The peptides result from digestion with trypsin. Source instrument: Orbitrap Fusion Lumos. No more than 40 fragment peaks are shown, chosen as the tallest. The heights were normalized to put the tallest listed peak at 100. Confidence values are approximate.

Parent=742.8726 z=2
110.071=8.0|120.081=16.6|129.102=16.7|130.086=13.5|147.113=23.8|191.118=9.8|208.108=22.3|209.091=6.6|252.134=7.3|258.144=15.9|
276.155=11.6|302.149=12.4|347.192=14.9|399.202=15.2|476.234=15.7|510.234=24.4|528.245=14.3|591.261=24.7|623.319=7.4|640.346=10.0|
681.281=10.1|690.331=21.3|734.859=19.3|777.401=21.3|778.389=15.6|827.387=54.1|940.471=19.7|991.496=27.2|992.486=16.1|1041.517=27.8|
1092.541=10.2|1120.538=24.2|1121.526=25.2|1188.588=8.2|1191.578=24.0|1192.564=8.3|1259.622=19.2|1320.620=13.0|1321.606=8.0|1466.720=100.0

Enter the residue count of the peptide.
Residue count: 13.

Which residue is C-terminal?
Lysine, i.e. K.

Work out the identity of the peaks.
y1	147.11
y2	276.16
y3	347.19
y4	476.23
y5	591.26
y6	690.33
y7	827.39
y8	940.47
y9	1041.52
y10	1188.59
y11	1259.62
y1-H2O	129.10
y1-NH3	130.09
y2-H2O	258.14
b2-H2O	208.11
b2-NH3	209.09
b5-NH3	528.25
b6-H2O	640.35
b7-H2O	777.40
b7-NH3	778.39
b9-H2O	991.50
b9-NH3	992.49
b10-H2O	1120.54
b10-NH3	1121.53
b11-H2O	1191.58
b11-NH3	1192.56
b12-H2O	1320.62
b12-NH3	1321.61
Imm-H	110.07
Imm-F	120.08

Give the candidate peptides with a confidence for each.
QPAFTIHVDEAEK 99%

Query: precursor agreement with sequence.
That is an error of 0.0 ppm, since the calculated m/z is 742.8726.

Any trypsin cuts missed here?
None present.